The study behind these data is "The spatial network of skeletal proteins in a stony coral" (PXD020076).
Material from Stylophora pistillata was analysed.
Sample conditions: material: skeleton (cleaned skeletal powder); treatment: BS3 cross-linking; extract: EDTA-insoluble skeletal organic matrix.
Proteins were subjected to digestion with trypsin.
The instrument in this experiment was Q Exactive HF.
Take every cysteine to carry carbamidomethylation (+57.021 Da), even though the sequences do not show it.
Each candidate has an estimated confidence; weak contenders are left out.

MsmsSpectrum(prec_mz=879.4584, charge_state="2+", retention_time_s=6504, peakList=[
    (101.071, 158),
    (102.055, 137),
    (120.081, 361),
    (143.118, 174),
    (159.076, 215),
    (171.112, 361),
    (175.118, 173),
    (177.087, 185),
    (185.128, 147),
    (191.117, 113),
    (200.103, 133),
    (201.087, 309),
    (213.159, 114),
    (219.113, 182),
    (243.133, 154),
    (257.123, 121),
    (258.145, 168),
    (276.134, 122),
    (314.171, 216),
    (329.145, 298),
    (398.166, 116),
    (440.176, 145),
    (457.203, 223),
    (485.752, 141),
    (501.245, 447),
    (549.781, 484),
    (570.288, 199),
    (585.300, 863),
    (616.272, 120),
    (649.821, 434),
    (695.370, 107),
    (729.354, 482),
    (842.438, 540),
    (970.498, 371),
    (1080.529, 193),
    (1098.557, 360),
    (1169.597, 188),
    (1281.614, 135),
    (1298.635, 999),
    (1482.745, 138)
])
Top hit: AFGPGADILQQAELAVAS
Reliability: 99%
Calculated monoisotopic mass: 1756.8996 Da | Mass error: +1.5 ppm | Bonds covered: 12 of 17 | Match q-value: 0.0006 | Organism: Stylophora pistillata | Precursor neutral mass: 1756.902 Da | Peptide ends: one end was not made by the enzyme
Annotated peaks: {"177.087": "y2", "219.113": "b2", "276.134": "b3", "501.245": "b6", "616.272": "b7", "729.354": "b8", "842.438": "b9", "970.498": "b10", "1098.557": "b11", "1169.597": "b12", "1298.635": "b13", "1482.745": "b15", "159.076": "y2-H2O", "258.145": "y3-H2O", "1281.614": "b13-NH3", "191.117": "a2", "143.118": "int. AV-CO", "171.112": "int. AV", "185.128": "int. LA", "200.103": "int. QA", "201.087": "int. AE", "243.133": "int. EL", "257.123": "int. QQ", "314.171": "int. AEL", "329.145": "int. QAE", "457.203": "int. QQAE", "101.071": "immonium Q", "102.055": "immonium E", "120.081": "immonium F"}